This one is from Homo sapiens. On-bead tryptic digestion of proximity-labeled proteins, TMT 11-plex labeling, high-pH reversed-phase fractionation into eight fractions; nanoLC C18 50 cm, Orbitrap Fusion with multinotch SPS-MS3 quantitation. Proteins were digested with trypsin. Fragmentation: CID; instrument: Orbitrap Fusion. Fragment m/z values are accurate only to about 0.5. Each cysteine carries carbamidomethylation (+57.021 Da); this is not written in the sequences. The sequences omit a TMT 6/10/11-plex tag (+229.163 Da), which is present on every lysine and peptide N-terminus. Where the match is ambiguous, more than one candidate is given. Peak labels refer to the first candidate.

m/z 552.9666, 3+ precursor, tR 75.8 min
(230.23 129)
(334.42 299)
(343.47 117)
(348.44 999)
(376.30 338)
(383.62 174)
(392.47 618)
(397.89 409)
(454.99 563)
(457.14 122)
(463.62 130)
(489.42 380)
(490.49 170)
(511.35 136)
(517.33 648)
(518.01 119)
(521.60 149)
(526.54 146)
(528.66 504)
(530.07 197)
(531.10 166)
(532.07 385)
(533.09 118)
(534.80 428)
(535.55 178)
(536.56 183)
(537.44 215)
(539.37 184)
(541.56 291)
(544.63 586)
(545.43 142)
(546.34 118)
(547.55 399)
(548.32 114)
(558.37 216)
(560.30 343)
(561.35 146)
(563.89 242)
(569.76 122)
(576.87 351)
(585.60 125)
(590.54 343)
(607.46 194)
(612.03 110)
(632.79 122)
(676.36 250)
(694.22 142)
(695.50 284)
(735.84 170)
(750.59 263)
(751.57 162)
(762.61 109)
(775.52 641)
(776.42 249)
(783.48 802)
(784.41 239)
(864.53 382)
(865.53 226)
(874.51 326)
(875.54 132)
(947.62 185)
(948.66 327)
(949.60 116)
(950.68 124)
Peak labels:
783.48,y6+
392.47,y6++
676.36,b4+
775.52,b5+
874.51,b6+
776.42,b5+ isotope
784.41,y6+ isotope
875.54,b6+ isotope
Peptide matches: {"TQCGVVPHQVFR": 0.85}
PTMs: only the fixed ones; Chemical formula: C70[13C]4H118N21[15N]O19S; Calculated monoisotopic mass: 1655.8769 Da; Bond coverage: 3 of 11; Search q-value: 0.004; Source protein: SH2 domain-containing protein 5 (SH2D5, Q6ZV89); Position in protein: 336-347; Neutral mass: 1655.878 Da; Residues whose order the peaks leave open: T1-G4, P7-R12